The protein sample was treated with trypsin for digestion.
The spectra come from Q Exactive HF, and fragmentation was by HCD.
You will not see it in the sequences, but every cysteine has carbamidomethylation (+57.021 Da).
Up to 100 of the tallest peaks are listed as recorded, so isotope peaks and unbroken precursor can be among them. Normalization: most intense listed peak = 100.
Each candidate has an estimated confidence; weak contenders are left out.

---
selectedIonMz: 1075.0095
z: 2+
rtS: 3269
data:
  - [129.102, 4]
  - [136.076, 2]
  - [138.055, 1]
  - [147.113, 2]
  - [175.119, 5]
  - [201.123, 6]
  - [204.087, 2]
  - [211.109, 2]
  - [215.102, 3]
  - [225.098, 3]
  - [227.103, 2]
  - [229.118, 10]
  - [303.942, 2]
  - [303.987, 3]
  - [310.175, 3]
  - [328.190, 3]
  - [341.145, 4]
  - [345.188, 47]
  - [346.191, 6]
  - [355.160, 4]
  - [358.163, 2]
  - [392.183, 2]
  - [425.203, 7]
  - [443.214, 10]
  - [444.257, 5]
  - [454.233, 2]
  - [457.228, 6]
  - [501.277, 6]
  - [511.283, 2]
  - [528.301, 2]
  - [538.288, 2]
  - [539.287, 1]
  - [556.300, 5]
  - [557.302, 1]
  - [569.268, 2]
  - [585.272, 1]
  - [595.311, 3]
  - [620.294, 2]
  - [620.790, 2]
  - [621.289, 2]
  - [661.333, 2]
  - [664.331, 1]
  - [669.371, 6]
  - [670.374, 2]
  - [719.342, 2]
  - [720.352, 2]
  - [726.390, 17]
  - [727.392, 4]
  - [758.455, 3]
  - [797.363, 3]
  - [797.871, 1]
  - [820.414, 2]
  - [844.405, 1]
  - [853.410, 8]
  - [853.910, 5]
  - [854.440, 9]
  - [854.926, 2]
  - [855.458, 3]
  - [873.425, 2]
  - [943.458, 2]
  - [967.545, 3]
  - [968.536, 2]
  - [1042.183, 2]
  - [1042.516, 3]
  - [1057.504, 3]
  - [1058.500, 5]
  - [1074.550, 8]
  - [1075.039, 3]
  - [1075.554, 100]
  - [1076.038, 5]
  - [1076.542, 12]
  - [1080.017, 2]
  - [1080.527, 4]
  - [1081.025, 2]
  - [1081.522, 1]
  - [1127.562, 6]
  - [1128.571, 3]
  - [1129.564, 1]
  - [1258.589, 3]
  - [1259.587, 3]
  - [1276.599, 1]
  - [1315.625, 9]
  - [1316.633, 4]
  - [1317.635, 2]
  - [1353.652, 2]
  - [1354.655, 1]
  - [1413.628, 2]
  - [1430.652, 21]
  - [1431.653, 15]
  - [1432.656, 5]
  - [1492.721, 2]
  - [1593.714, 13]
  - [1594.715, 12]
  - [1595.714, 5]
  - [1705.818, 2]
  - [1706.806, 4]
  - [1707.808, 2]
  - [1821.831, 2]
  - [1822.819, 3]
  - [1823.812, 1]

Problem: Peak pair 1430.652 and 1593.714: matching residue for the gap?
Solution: For a gap of 163.062, the match is tyrosine (Y), with residue mass 163.063.

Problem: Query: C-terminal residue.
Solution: Residue: arginine (R).

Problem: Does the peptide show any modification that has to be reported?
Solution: Yes (deamidation on N7 and oxidation on P18).

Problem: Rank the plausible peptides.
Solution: EVVDLYN[Deamidated]GMCLQGPAGVP[Oxidation]GR
How sure: 99%

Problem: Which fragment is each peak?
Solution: 136.076: immonium Y | 175.119: y1 | 201.123: a2 | 211.109: b2-H2O | 215.102: int VD | 229.118: b2 | 310.175: b3-H2O | 328.190: b3 | 345.188: y3 | 346.191: y3+i | 392.183: int DLY | 425.203: b4-H2O | 443.214: b4 | 444.257: y4 | 501.277: y5 | 528.301: a5 | 538.288: b5-H2O | 556.300: b5 | 557.302: b5+i | 669.371: y7 | 670.374: y7+i | 726.390: y8 | 727.392: y8+i | 797.363: y15²⁺ | 797.871: y15²⁺+i | 854.440: y9 | 967.545: y10 | 1127.562: y11 | 1128.571: y11+i | 1258.589: y12 | 1259.587: y12+i | 1315.625: y13 | 1316.633: y13+i | 1317.635: y13+2i | 1413.628: y14-NH3 | 1430.652: y14 | 1431.653: y14+i | 1432.656: y14+2i | 1593.714: y15 | 1594.715: y15+i | 1595.714: y15+2i | 1706.806: y16 | 1707.808: y16+i | 1821.831: y17 | 1822.819: y17+i | 1823.812: y17+2i

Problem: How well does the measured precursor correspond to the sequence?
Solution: Theory gives m/z 1075.0063; the error is then +3.0 ppm.

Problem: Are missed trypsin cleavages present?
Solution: Missed cleavages: none.

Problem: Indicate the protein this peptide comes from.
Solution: Collagen triple helix repeat-containing protein 1 (CTHRC1, Q96CG8), residues 46 to 65.

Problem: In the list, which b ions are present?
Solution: b2, b3, b4 and b5.